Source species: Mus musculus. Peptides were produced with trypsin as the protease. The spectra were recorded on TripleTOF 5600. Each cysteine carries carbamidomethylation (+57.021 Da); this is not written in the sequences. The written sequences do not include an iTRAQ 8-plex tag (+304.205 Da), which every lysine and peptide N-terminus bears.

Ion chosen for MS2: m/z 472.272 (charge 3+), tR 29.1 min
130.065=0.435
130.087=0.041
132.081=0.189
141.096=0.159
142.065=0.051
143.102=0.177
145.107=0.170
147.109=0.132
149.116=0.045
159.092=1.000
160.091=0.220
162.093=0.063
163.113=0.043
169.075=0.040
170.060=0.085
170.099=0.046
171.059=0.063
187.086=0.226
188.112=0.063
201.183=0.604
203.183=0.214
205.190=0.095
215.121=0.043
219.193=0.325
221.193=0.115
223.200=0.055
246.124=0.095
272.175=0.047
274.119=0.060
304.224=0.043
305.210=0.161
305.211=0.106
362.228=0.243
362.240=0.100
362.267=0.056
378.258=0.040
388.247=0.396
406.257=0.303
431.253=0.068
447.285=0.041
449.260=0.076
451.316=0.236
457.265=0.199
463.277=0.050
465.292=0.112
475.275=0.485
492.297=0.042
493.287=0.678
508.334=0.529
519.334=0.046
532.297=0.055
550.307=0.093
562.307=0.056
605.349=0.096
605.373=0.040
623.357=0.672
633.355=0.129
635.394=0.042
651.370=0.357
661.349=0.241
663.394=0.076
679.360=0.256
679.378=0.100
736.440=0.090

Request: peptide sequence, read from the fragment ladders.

Converting the precursor at m/z 472.272 (3+) to neutral mass gives 1413.794 Da.

For the y series, read from the C-terminus and start from water plus a proton (19.018):
y1 451.316: +432.298 = K(+304.21)
y2 508.334: +57.018 = G
y3 623.357: +115.023 = D
y4 736.440: +113.083 = L/I
The last y ion falls 678.36 short of MH+, which corresponds to unidentified residues

Series: b; read from: N-terminus; start: a proton (1.007):
b1 406.257: +405.250 = T with the terminal +304.21
b2 493.287: +87.030 = S
b3 679.378: +186.091 = W

Record: peptide TSWLDGK, matched; mass 1413.808 Da, calculated. Telling L from I takes more than these masses.

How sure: high
Fragment matches: imm W = 159.092, intact tag = 305.210, a_1 = 378.258, b_1 = 406.257, y_1 = 451.316, a_2 = 465.292, b_2-18 = 475.275, b_2 = 493.287, y_2 = 508.334, y_3-18 = 605.349, y_3 = 623.357, a_3 = 651.370, b_3-18 = 661.349, b_3 = 679.378, y_4 = 736.440